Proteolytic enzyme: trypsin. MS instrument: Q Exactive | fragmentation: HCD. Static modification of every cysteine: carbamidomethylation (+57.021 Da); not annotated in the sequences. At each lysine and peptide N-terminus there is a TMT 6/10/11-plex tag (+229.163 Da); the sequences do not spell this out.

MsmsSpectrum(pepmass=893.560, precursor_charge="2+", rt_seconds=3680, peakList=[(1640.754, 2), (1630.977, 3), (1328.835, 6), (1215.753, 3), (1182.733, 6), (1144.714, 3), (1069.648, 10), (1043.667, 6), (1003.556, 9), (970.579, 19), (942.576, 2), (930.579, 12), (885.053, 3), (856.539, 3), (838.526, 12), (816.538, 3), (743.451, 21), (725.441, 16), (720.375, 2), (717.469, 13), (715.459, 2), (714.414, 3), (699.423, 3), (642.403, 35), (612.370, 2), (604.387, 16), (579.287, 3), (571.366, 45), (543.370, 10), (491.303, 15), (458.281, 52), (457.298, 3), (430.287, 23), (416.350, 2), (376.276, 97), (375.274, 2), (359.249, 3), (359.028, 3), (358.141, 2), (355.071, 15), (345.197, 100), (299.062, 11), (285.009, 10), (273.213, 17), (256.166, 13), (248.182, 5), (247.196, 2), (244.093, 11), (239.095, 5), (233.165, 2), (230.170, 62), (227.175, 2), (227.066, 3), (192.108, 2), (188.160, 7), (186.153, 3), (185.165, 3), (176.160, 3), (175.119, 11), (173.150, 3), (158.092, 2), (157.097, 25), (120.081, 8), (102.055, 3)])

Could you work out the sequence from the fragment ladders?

The precursor at m/z 893.560 with charge 2+ has a neutral mass of 1785.105 Da.

y ladder as read from the C-terminus, with water plus a proton (19.018) as the base:
y1 376.276: +357.258 = K(+229.16)
y2 491.303: +115.027 = D
y3 604.387: +113.084 = L/I
y4 717.469: +113.082 = L/I
y5 816.538: +99.069 = V
y6 930.579: +114.041 = N
y7 1043.667: +113.088 = L/I
y8 1144.714: +101.047 = T
y9 1215.753: +71.039 = A
y10 1328.835: +113.082 = L/I
From: last y ion; to: whole peptide (MH+); difference: 457.28 = a gap, perhaps D + L/I, or E + V, after taking off the terminal +229.16

In the b series, reading runs from the N-terminus and begins at a proton (1.007):
b1 345.197: +344.190 = D with the terminal +229.16
b2 458.281: +113.084 = L/I
b3 571.366: +113.085 = L/I
b4 642.403: +71.037 = A
b5 743.451: +101.048 = T
b6 856.539: +113.088 = L/I
b7 970.579: +114.040 = N
b8 1069.648: +99.069 = V
b9 1182.733: +113.085 = L/I
Subtract the last b ion from the whole peptide (MH+, less water): 585.37 = residues left unassigned

DILATINVILDK, calculated mass 1785.102 Da, is the peptide that was matched. These steps cannot tell L from I.

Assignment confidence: very high
Ion assignments:
y1: 376.276
y2: 491.303
y3: 604.387
y4: 717.469
y5: 816.538
y6: 930.579
y7: 1043.667
y8: 1144.714
y9: 1215.753
y10: 1328.835
b1: 345.197
b2: 458.281
b3: 571.366
b4: 642.403
b5: 743.451
b6: 856.539
b7: 970.579
b8: 1069.648
b9: 1182.733
y1-NH3: 359.249
b5-H2O: 725.441
b6-H2O: 838.526
a2: 430.287
a3: 543.370
a5: 715.459
a7: 942.576
precursor-NH3++: 885.053
internal IL: 227.175
intact tag: 230.170